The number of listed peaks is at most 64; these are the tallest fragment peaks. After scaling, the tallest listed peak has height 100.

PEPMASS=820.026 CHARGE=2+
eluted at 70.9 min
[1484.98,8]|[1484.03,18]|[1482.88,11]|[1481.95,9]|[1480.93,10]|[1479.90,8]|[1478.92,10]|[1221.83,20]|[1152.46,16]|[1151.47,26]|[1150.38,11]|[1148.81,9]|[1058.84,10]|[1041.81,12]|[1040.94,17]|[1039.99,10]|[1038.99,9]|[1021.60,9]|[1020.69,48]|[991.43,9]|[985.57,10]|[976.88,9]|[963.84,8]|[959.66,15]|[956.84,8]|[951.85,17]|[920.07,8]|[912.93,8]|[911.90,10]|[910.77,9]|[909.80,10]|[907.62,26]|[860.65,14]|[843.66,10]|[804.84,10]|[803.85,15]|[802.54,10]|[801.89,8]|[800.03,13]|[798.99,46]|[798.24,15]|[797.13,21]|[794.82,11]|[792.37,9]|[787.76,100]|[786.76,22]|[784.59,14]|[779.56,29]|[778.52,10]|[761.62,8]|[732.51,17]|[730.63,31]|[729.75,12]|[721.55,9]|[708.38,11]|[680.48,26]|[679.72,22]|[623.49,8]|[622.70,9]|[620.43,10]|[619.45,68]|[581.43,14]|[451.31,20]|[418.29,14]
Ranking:
#1 [TMTpro]-IYVVQLPAK[TMTpro]: 99%
Modifications: a TMTpro tag on the N-terminus and a TMTpro tag on K9; Formula: C66[13C]14H133N13[15N]4O18; Share of listed intensity explained: 33%; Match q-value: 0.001; Protein's organism: Homo sapiens; Cleavage: one end was not made by the enzyme; Stretches of unproven order: P7-A8
Peak annotations:
[1484.98,8] = unknown|[1484.03,18] = unknown|[1482.88,11] = unknown|[1481.95,9] = unknown|[1480.93,10] = unknown|[1479.90,8] = unknown|[1478.92,10] = unknown|[1221.83,20] = y(8)|[1152.46,16] = unknown|[1151.47,26] = unknown|[1150.38,11] = unknown|[1148.81,9] = unknown|[1058.84,10] = y(7)|[1041.81,12] = unknown|[1040.94,17] = unknown|[1039.99,10] = unknown|[1038.99,9] = unknown|[1021.60,9] = b(6) isotope|[1020.69,48] = b(6)|[991.43,9] = unknown|[985.57,10] = unknown|[976.88,9] = unknown|[963.84,8] = unknown|[959.66,15] = y(6)|[956.84,8] = unknown|[951.85,17] = unknown|[920.07,8] = unknown|[912.93,8] = unknown|[911.90,10] = unknown|[910.77,9] = unknown|[909.80,10] = unknown|[907.62,26] = b(5)|[860.65,14] = y(5)|[843.66,10] = unknown|[804.84,10] = unknown|[803.85,15] = unknown|[802.54,10] = unknown|[801.89,8] = unknown|[800.03,13] = unknown|[798.99,46] = unknown|[798.24,15] = unknown|[797.13,21] = unknown|[794.82,11] = unknown|[792.37,9] = unknown|[787.76,100] = unknown|[786.76,22] = unknown|[784.59,14] = unknown|[779.56,29] = b(4)|[778.52,10] = unknown|[761.62,8] = b(4)-H2O|[732.51,17] = y(4)|[730.63,31] = unknown|[729.75,12] = unknown|[721.55,9] = unknown|[708.38,11] = unknown|[680.48,26] = b(3)|[679.72,22] = unknown|[623.49,8] = unknown|[622.70,9] = unknown|[620.43,10] = y(3) isotope|[619.45,68] = y(3)|[581.43,14] = b(2)|[451.31,20] = y(1)|[418.29,14] = b(1)

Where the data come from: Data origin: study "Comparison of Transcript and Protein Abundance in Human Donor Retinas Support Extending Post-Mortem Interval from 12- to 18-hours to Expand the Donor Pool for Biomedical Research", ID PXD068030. The specimen is from Homo sapiens. Sample conditions: material: retina (macular punch inferior to fovea); mixed in multiplex: post-mortem interval 12 h and 18 h, 7 donors; fraction: high pH fraction 40% acetonitrile. The enzyme used for digestion was trypsin. Fragment spectra were generated by CID and measured on Orbitrap Eclipse. The fragment scans are low resolution (about ±0.5 m/z).